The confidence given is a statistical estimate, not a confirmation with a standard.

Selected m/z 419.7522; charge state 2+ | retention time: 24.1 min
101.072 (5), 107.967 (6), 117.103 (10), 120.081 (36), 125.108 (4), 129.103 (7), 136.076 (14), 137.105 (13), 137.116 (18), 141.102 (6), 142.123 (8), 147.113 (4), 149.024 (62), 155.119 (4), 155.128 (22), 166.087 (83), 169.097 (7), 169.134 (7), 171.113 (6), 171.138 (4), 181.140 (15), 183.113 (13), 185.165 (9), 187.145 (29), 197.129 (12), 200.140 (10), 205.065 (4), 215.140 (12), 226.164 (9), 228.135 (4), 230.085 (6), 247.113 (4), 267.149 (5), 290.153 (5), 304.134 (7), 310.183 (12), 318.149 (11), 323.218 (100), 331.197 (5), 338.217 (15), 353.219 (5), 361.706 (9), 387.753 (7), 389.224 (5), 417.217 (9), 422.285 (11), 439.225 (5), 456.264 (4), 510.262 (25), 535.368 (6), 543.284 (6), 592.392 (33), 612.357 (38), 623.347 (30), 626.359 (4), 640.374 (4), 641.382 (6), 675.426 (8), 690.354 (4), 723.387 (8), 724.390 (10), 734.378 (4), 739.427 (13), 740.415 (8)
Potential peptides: {"VM[+15.9949]GLVPAK[+8.0142]": 0.99}
Mods: oxidation on M2 and a heavy SILAC label on K8
Error: +3.0 ppm
Residues the ladder does not order: none
Identified fragments: 323.218 y_3, 592.392 y_6, 155.128 y_1, 137.116 y_1-H2O, 183.113 b_2-CH4SO, 739.427 y_7, 422.285 y_4, 318.149 internal-M[+15.9949]GL, 361.706 y_7-NH3^2, 226.164 y_2, 417.217 b_4, 675.426 y_7-CH4SO, 387.753 prec-CH4SO^2, 304.134 b_3, 535.368 y_5, 353.219 b_4-CH4SO, 389.224 a_4, 247.113 b_2

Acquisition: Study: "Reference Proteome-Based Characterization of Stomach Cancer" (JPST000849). Sample: Homo sapiens. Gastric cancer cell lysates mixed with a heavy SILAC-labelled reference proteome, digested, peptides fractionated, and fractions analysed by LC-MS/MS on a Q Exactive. Sample details: strain: MKN-74; material: cells; health: stomach cancer; fraction: fraction 7. Proteins were subjected to digestion with trypsin. The fragmentation method was HCD, and the measurements were made on Q Exactive.